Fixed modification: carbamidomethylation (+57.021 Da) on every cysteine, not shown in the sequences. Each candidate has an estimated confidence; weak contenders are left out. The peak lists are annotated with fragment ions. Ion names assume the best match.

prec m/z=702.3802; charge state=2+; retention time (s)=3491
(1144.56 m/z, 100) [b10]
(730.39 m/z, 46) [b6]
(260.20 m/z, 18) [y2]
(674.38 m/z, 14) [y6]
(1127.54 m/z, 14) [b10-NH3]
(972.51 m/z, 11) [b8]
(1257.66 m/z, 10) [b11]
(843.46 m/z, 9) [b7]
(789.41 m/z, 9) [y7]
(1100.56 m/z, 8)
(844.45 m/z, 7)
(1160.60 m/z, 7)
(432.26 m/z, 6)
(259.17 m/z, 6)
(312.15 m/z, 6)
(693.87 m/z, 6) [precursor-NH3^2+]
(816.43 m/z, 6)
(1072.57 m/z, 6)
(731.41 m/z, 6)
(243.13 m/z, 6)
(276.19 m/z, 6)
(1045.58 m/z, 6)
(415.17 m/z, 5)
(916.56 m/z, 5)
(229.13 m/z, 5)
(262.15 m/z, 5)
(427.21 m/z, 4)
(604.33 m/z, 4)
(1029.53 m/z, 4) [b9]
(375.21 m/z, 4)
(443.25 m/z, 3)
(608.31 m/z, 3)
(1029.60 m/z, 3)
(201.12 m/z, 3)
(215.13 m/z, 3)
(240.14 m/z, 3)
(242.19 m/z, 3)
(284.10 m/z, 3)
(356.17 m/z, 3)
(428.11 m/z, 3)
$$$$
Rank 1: RFPTIDIEGDIK
Estimated confidence: near certain
Calculated mass: 1402.7456 Da
Error: +0.2 ppm
Share of listed intensity explained: 64%
Backbone bonds with an ion: 7 of 11
Neutral mass: 1402.746 Da

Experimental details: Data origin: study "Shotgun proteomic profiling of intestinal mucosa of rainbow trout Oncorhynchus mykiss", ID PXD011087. The sample was sourced from Oncorhynchus mykiss. The sample: material: posterior intestinal mucosa; treatment: Yersinia ruckeri biotype 2 (A7959-11) bath exposure; time: 3 days post exposure; extract: FASP tryptic digest. Proteolysis: trypsin. The experiment used TripleTOF 5600 as its mass spectrometer.